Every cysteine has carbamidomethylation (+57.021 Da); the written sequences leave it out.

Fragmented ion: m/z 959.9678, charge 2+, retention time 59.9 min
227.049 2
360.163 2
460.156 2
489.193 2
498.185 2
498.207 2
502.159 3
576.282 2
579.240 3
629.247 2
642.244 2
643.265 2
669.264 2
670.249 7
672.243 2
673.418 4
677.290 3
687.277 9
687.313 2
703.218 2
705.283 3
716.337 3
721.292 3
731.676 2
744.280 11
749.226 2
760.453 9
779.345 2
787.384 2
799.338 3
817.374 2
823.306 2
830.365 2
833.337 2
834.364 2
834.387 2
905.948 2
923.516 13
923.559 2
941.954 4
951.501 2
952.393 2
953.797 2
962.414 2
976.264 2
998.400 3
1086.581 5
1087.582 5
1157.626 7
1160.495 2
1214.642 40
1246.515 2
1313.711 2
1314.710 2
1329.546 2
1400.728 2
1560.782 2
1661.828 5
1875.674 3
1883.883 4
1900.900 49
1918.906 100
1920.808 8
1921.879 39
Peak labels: prec = 1918.906, y11 = 1214.642, y8 = 923.516, b6-H2O = 687.277, y7 = 760.453, y10 = 1157.626, y9 M+1 = 1087.582, y9 = 1086.581, y15 = 1661.828, y6 = 673.418, b6 = 705.283, b4-NH3 = 502.159, a6 = 677.290, y13 = 1400.728, b8 = 833.337, y12 M+1 = 1314.710, b11 = 1246.515, y14 = 1560.782, y12 = 1313.711, b12-H2O = 1329.546
Plausible peptides:
#1 QETCSVGAYYSTVNVIK (confident)
Modified residues: only the fixed ones | Theoretical neutral mass: 1917.9142 Da | Bond coverage: 10 of 16 | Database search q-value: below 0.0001 | Measured neutral mass: 1917.921 Da | Order taken from the database: Q1-E2, T12-K17

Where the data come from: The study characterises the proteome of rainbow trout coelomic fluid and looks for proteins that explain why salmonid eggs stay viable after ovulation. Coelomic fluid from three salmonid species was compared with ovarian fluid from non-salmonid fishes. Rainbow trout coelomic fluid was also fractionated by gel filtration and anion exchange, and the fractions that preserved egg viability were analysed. The protein sample was treated with trypsin for digestion. The mass spectrometer used for acquisition was timsTOF Pro.